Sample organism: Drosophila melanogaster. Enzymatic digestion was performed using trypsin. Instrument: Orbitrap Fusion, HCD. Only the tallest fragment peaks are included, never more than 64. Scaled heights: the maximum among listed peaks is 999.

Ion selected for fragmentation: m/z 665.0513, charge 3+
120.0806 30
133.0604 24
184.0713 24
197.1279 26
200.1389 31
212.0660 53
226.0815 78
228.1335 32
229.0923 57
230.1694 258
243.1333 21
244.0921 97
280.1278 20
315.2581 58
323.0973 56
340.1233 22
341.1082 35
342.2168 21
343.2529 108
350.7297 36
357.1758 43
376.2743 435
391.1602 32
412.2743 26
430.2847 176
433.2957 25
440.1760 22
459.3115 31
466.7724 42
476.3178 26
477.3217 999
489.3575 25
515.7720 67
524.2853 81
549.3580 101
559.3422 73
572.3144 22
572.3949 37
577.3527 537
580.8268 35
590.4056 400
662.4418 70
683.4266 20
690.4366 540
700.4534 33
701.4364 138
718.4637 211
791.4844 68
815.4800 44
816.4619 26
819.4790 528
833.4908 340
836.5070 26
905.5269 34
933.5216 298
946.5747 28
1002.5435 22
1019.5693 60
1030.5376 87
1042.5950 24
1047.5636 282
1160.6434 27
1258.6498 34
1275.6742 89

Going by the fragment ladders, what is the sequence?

For the precursor at m/z 665.0513 in charge state 3+, the neutral mass is 1992.132 Da.

y series (read from the C-terminus; start 19.018, water plus a proton):
y1 376.2743: +357.2565 = K(+229.16)
y2 477.3217: +101.0474 = T
y3 590.4056: +113.0839 = L/I
y4 718.4637: +128.0581 = Q
y5 833.4908: +115.0271 = D
y6 946.5747: +113.0839 = L/I
MH+ minus the last y ion: 1046.56 = a stretch that the mass alone does not identify

Beginning at a proton (1.007), read the b ions from the N-terminus:
b1 343.2529: +342.2456 = L/I with the terminal +229.16
b2 430.2847: +87.0318 = S
b3 577.3527: +147.0680 = F
b4 690.4366: +113.0839 = L/I
b5 819.4790: +129.0424 = E
b6 933.5216: +114.0426 = N
b7 1047.5636: +114.0420 = N
b8 1160.6434: +113.0798 = L/I
b9 1275.6742: +115.0308 = D

For the matched peptide, [+229.1629]-ISFLENNLDQLTK[+229.1629], the calculated mass is 1992.130 Da. The masses do not tell L from I, so that choice is not read from the ladders.

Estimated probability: 99%
Annotation:
y(1): 376.2743
y(2): 477.3217
y(3): 590.4056
y(4): 718.4637
y(5): 833.4908
y(6): 946.5747
b(1): 343.2529
b(2): 430.2847
b(3): 577.3527
b(4): 690.4366
b(5): 819.4790
b(6): 933.5216
b(7): 1047.5636
b(8): 1160.6434
b(9): 1275.6742
y(2)-H2O: 459.3115
y(3)-H2O: 572.3949
y(4)-H2O: 700.4534
y(4)-NH3: 701.4364
y(4)-H2O^2: 350.7297
y(5)-H2O: 815.4800
y(5)-NH3: 816.4619
b(2)-H2O: 412.2743
b(3)-H2O: 559.3422
b(7)-NH3: 1030.5376
b(9)-NH3: 1258.6498
a(1): 315.2581
a(3): 549.3580
a(4): 662.4418
a(5): 791.4844
a(6): 905.5269
a(7): 1019.5693
NL-CO internal: 200.1389
EN-H2O internal: 226.0815
NL internal: 228.1335
NN internal: 229.0923
LE internal: 243.1333
EN internal: 244.0921
LEN internal: 357.1758
imm(F): 120.0806
tag ion: 230.1694